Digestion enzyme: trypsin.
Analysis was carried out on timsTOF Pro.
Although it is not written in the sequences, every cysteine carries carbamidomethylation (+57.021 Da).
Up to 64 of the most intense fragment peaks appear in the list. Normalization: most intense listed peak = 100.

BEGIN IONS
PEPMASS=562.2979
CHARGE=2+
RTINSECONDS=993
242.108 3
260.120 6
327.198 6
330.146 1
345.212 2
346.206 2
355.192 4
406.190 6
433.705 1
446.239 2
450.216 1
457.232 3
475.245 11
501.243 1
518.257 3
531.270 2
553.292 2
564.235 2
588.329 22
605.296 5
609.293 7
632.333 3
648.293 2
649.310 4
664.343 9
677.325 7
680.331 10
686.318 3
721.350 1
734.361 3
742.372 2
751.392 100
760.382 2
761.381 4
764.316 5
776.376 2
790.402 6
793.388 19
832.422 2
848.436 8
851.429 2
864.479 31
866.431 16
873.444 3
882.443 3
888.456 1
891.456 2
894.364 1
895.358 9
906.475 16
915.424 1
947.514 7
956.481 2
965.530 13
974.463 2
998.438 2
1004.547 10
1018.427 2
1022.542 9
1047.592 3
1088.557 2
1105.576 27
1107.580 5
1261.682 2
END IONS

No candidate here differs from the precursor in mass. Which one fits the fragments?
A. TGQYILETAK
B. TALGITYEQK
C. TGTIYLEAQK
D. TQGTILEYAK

Option C, TGTIYLEAQK. A count of matched b and y ions gives 2 for A, 1 for B, 8 for C and 1 for D.

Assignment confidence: confident, 99%
Peak labels:
751.392 y6+
864.479 y7+
588.329 y5+
965.530 y8+
475.245 y4+
1004.547 y9-H2O+
1022.542 y9+
947.514 y8-H2O+
260.120 b3+
355.192 b4-H2O+
457.232 y4-H2O+
518.257 b5-H2O+
734.361 y6-NH3+
242.108 b3-H2O+
346.206 y3+
553.292 precursor-H2O++
760.382 b7-H2O+